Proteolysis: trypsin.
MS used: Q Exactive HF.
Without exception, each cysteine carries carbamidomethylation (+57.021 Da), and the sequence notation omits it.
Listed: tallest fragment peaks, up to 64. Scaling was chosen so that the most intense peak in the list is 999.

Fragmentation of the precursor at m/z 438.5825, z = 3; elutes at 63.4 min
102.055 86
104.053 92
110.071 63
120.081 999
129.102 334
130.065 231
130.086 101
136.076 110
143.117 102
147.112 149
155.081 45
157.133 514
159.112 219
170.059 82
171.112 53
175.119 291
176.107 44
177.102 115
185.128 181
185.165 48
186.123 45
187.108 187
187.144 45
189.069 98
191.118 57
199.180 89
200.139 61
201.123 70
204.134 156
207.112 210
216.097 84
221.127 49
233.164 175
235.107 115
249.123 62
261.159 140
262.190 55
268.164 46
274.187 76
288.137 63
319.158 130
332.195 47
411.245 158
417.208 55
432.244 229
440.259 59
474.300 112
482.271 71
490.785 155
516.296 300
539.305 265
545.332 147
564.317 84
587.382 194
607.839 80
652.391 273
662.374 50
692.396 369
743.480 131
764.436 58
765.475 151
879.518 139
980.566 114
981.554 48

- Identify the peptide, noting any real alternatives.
  #1 VSFTNLLQHVR: almost certain

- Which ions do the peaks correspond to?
  imm F	120.081
y1	175.119
y5	652.391
y4	539.305
a2	159.112
b2	187.108
y3	411.245
y8 2+	490.785
y6	765.475
y7	879.518
y8	980.566
y9 2+	564.317
y10 2+	607.839
y2	274.187
y8-NH3 2+	482.271
imm H	110.071
y7 2+	440.259
b4-H2O	417.208
Apparently also in the isolation window: ALFIIDGK (2+), giving y1 147.112, b2 185.128, y2 204.134, b3 332.195, y4 432.244, y5 545.332, y6 692.396